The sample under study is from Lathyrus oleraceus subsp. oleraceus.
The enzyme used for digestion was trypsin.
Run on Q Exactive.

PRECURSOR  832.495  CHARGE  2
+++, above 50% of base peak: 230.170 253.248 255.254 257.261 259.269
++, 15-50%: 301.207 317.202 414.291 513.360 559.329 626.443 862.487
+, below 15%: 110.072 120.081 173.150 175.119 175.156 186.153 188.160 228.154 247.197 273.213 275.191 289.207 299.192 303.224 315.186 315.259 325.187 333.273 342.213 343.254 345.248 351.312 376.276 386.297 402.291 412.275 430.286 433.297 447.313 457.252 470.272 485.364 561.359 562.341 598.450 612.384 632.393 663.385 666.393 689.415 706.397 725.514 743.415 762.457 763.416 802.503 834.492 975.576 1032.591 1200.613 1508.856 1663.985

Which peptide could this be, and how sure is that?
[+229.1629]-LTDFGVIGANAK[+229.1629]
Estimated confidence: 99%

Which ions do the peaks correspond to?
| m/z | ion |
|---|---|
| 376.276 | y1 |
| 447.313 | y2 |
| 561.359 | y3 |
| 632.393 | y4 |
| 689.415 | y5 |
| 802.503 | y6 |
| 343.254 | b1 |
| 559.329 | b3 |
| 706.397 | b4 |
| 763.416 | b5 |
| 862.487 | b6 |
| 975.576 | b7 |
| 1032.591 | b8 |
| 430.286 | y2-NH3 |
| 315.259 | a1 |
| 834.492 | a6 |
| 1663.985 | precursor |
| 120.081 | F immonium |
| 230.170 | tag ion |

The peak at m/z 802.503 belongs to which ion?
Identity of m/z 802.503: y6 - the last 6 residues (IGANAK), charge 1+.

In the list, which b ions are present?
b1, b3, b4, b5, b6, b7 and b8.

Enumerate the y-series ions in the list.
y1, y2, y3, y4, y5 and y6.

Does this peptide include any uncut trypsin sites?
Missed cleavages: none.